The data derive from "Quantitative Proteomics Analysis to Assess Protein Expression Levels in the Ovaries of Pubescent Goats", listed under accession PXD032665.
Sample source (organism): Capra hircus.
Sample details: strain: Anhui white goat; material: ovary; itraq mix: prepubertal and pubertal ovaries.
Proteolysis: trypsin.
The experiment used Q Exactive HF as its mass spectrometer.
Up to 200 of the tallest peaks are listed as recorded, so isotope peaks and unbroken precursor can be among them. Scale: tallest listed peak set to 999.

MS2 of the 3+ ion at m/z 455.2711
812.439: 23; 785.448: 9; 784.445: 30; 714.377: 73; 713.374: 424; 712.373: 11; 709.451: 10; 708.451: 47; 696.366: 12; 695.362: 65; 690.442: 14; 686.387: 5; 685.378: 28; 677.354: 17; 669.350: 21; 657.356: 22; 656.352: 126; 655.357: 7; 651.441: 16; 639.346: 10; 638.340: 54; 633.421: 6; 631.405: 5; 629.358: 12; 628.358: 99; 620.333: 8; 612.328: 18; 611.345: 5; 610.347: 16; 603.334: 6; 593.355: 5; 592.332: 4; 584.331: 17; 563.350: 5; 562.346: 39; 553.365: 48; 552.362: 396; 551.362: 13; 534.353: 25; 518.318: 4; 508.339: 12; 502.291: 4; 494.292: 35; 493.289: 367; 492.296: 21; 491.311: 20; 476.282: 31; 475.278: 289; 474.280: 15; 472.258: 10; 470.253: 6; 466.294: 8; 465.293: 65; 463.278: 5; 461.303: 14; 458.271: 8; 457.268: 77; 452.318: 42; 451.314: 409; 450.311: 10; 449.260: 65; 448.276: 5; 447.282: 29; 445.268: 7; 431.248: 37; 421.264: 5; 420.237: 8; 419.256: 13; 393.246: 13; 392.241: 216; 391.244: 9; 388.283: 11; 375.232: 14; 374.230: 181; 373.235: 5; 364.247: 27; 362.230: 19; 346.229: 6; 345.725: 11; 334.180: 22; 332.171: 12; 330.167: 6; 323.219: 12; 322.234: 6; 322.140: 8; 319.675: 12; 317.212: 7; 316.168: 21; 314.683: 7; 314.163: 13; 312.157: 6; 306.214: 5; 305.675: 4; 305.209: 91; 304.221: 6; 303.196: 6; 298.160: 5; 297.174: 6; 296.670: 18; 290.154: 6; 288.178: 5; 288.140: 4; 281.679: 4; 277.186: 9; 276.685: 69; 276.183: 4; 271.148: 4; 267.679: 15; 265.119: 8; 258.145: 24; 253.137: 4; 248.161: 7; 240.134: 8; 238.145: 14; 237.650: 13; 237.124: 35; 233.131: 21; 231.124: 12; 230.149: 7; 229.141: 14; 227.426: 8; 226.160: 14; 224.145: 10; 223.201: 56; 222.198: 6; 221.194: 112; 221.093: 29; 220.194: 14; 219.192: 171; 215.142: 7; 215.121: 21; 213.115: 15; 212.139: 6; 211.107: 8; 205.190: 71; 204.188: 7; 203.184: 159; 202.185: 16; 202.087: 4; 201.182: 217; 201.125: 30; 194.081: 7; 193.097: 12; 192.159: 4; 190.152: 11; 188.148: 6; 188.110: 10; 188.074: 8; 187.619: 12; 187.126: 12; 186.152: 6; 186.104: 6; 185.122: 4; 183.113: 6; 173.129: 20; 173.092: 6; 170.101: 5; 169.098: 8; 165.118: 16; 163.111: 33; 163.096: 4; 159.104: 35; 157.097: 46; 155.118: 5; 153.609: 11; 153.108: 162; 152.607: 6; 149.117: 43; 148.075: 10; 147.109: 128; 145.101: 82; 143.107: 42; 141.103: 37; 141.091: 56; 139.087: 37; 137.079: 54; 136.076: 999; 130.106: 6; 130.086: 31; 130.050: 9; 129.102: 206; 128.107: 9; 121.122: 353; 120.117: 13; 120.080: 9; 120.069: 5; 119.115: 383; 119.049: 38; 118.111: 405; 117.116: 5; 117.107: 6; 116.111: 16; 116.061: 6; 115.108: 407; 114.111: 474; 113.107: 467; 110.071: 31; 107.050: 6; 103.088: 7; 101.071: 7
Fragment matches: 451.314 y1 | 226.160 y1++ | 552.362 y2 | 276.685 y2++ | 708.451 y4 | 392.241 b1 | 493.289 b2 | 656.352 b3 | 713.374 b4 | 812.439 b5 | 534.353 y2-H2O | 267.679 y2-H2O++ | 633.421 y3-H2O | 317.212 y3-H2O++ | 690.442 y4-H2O | 345.725 y4-H2O++ | 475.278 b2-H2O | 638.340 b3-H2O | 695.362 b4-H2O | 364.247 a1 | 465.293 a2 | 628.358 a3 | 685.378 a4 | 784.445 a5 | 129.102 int. GV-CO | 157.097 int. GV | 193.097 int. YG-CO | 221.093 int. YG | 237.124 int. TY-CO | 240.134 int. GVT-H2O | 258.145 int. GVT | 265.119 int. TY | 322.140 int. TYG | 136.076 imm(Y) | 305.209 tag ion | 113.107 reporter | 114.111 reporter | 115.108 reporter | 116.111 reporter | 117.107 reporter | 117.116 reporter | 118.111 reporter | 119.115 reporter | 120.117 reporter | 121.122 reporter | 130.106 int. GV-CO M+1 | 137.079 imm(Y) M+1 | 277.186 y2++ M+1 | 306.214 tag ion M+1 | 346.229 y4-H2O++ M+1 | 393.246 b1 M+1 | 452.318 y1 M+1 | 466.294 a2 M+1 | 476.282 b2-H2O M+1 | 494.292 b2 M+1 | 553.365 y2 M+1 | 629.358 a3 M+1 | 639.346 b3-H2O M+1 | 657.356 b3 M+1 | 686.387 a4 M+1 | 696.366 b4-H2O M+1 | 709.451 y4 M+1 | 714.377 b4 M+1 | 785.448 a5 M+1
Proposed peptides:
- (itraq8)-STYGVTK(itraq8) [99%]
Mods: an iTRAQ 8-plex tag on the N-terminus and an iTRAQ 8-plex tag on K7; Molecular formula: C47[13C]14H102N14[15N]2O18; Calculated mass: 1362.7968 Da; Precursor mass error: -3.9 ppm; Backbone bonds with an ion: 6 of 6; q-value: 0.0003; Order not shown by the fragments: none